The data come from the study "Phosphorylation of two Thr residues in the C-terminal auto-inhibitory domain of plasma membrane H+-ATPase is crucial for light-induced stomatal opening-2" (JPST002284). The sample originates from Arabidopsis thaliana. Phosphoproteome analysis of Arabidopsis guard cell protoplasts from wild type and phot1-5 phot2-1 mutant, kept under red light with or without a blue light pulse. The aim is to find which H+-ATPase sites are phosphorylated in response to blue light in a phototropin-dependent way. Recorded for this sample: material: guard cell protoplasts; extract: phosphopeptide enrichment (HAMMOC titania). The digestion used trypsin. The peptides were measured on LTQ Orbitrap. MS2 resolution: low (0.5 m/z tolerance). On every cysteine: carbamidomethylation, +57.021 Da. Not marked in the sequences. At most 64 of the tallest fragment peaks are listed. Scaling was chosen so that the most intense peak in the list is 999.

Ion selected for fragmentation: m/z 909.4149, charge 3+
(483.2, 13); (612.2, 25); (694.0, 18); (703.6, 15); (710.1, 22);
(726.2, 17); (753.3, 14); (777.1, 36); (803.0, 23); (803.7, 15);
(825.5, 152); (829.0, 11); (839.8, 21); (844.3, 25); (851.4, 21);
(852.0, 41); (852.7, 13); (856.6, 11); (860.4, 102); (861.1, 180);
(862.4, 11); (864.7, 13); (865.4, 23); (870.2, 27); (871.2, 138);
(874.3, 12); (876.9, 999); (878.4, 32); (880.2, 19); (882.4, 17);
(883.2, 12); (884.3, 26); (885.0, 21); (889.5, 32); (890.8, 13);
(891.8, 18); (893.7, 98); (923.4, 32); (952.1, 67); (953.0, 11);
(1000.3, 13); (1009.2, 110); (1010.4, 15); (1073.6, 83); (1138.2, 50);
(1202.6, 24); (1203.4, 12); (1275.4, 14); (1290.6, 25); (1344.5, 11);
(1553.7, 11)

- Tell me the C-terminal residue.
  Lysine, symbol K.

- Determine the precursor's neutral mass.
  Take the m/z, subtract 1.00728, multiply what remains by 3, and you get 2725.223 Da.

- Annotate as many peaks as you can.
  889.5 = y8; 952.1 = y19 2+; 1009.2 = y20 2+; 1073.6 = y21 2+; 1138.2 = y22 2+; 1202.6 = y23 2+; 839.8 = y24 3+; 923.4 = b7; 893.7 = y18-H2O 2+; 483.2 = b4-H3PO4; 612.2 = b5-H3PO4; 1553.7 = b15-H3PO4; 870.2 = b17-H3PO4 2+; 876.9 = precursor-H3PO4 3+

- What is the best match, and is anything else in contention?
  [+42.0106]-S[+79.9663]IEEENVPTTVDSGAADTTVKSPEK
Confidence: near certain, 99%